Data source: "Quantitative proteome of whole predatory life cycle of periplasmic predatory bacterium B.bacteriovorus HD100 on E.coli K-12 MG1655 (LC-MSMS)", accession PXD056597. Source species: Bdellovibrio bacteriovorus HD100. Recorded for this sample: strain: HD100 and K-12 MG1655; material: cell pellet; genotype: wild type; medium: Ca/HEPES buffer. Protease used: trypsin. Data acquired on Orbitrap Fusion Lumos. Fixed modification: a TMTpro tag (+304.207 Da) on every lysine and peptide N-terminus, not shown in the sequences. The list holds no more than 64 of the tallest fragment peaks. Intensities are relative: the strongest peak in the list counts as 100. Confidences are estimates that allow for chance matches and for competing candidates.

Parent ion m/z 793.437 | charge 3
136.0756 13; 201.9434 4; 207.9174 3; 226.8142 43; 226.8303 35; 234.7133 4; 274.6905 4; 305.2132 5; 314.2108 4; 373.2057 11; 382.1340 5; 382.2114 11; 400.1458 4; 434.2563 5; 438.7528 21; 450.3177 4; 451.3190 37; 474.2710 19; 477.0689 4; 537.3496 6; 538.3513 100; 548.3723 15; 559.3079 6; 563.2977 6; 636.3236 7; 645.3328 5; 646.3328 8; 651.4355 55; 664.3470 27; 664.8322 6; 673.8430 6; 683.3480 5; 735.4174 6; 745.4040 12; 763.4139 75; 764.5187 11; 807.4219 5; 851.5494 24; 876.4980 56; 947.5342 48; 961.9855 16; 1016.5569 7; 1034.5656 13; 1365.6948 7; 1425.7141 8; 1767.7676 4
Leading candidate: EETVLASTDGGYSLISK, very strong
Modified residues: only the fixed ones
Theoretical neutral mass: 2377.2874 Da
Bonds covered: 12 of 16
Measured neutral mass: 2377.289 Da
Residues whose order the peaks leave open: T8-Y12
Fragment annotation: 538.3513 y2, 763.4139 b4, 876.4980 b5, 651.4355 y3, 947.5342 b6, 451.3190 y1, 664.3470 b3, 851.5494 y5, 136.0756 immonium Y, 1034.5656 b7, 745.4040 b4-H2O, 764.5187 y4, 373.2057 LAST internal, 646.3328 b3-H2O, 1016.5569 b7-H2O, 735.4174 a4, 563.2977 b2, 305.2132 cleaved tag, 434.2563 b1